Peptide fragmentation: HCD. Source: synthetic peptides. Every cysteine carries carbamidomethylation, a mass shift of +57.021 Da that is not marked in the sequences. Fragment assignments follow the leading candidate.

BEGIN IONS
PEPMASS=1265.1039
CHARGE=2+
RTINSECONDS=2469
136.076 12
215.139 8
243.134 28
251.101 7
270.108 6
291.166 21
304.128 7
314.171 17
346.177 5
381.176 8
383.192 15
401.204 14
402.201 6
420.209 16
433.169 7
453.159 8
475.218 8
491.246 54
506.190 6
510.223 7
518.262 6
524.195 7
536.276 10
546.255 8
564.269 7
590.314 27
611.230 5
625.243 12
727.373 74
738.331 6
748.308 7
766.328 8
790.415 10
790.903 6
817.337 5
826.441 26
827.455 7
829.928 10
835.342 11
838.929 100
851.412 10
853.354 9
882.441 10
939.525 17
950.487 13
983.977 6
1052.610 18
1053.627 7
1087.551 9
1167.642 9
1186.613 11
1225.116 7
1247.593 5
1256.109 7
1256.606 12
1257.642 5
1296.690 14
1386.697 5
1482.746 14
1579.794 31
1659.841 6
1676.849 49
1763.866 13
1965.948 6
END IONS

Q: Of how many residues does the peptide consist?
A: It has 24 residues.

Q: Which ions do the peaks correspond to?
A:
y3: 291.17
y4: 420.21
y5: 491.25
y6: 590.31
y7: 727.37
y8: 826.44
y9: 939.53
y10: 1052.61
y11: 1167.64
y12: 1296.69
y14: 1482.75
y15: 1579.79
y16: 1676.85
y16^2: 838.93
y17: 1763.87
y17^2: 882.44
y19: 1965.95
b2: 243.13
b3: 314.17
b4: 401.20
b5: 564.27
b7: 766.33
b8: 853.35
y4-H2O: 402.20
y16-H2O^2: 829.93
b4-H2O: 383.19
b5-H2O: 546.26
b7-H2O: 748.31
b8-H2O: 835.34
a2: 215.14
a7: 738.33
parent-H2O^2: 1256.11
int(SY): 251.10
int(PPGE): 381.18
int(SYSD): 453.16
int(PPGEE): 510.22
int(PPGEED): 625.24
Y immonium: 136.08
parent-H2O^2 isotope: 1256.61

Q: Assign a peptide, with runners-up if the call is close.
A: LEASYSDSPPGEEDLLVHVAEGSK
Posterior probability: 99%
Next best: n/a

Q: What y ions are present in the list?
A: y3, y4, y5, y6, y7, y8, y9, y10, y11, y12, y14, y15, y16, y17 and y19.

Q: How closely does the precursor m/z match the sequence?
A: The computed m/z is 1265.1032; the error is therefore +0.6 ppm.

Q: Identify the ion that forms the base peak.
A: The ion at m/z 838.929 is y16^2, corresponding to the last 16 residues (PPGEEDLLVHVAEGSK), charge 2+.

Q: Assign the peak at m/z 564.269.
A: That peak, m/z 564.269, is b5: the first 5 residues (LEASY), charge 1+.